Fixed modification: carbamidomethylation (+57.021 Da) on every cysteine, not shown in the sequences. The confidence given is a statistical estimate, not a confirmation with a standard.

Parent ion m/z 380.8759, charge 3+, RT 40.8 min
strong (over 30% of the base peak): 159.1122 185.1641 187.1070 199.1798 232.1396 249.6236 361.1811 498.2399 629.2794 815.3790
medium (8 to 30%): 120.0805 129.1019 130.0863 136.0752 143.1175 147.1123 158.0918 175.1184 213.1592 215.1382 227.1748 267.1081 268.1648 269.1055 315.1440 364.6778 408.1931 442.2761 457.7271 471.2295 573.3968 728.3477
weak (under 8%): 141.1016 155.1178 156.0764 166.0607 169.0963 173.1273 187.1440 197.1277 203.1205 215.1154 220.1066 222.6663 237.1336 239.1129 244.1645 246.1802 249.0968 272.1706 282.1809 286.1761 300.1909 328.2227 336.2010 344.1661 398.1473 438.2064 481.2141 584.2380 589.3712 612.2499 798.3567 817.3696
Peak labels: 158.0918 y1-NH3, 159.1122 internal VS-CO, 169.0963 internal VS-H2O, 175.1184 y1, 185.1641 internal LV-CO, 187.1070 internal VS, 199.1798 a2, 213.1592 internal LV, 215.1154 y2-NH3, 227.1748 b2, 232.1396 y2, 239.1129 internal HE-CO, 249.0968 internal HE-H2O, 249.6236 y4++, 267.1081 internal HE, 268.1648 internal VSV-H2O, 269.1055 internal MH, 282.1809 internal LVS-H2O, 286.1761 internal VSV, 300.1909 internal LVS, 315.1440 y5++, 361.1811 y3, 364.6778 y6++, 398.1473 internal MHE, 408.1931 y7++, 457.7271 y8++, 481.2141 y4-NH3, 498.2399 y4, 612.2499 y5-NH3, 629.2794 y5, 728.3477 y6, 798.3567 y7-NH3, 815.3790 y7
Candidates, best first:
1. LLVSVMHEGR	firm, 99%
Modifications: none | Theoretical neutral mass: 1139.6121 Da | Mass error: -5.5 ppm | Bonds covered: 8 of 9 | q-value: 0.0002 | Source protein: URB2 ribosome biogenesis 2 homolog (S. cerevisiae) (Urb2, E9Q7L1) | Taxon: Mus musculus | Order not shown by the fragments: none

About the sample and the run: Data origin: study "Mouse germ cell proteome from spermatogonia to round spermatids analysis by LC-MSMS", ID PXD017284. The sample was sourced from Mus musculus. Experimental condition: material: male germ cells; fraction: fraction 4. For digestion, trypsin was used. The peptide ions were fragmented by HCD; the mass spectrometer was Q Exactive HF.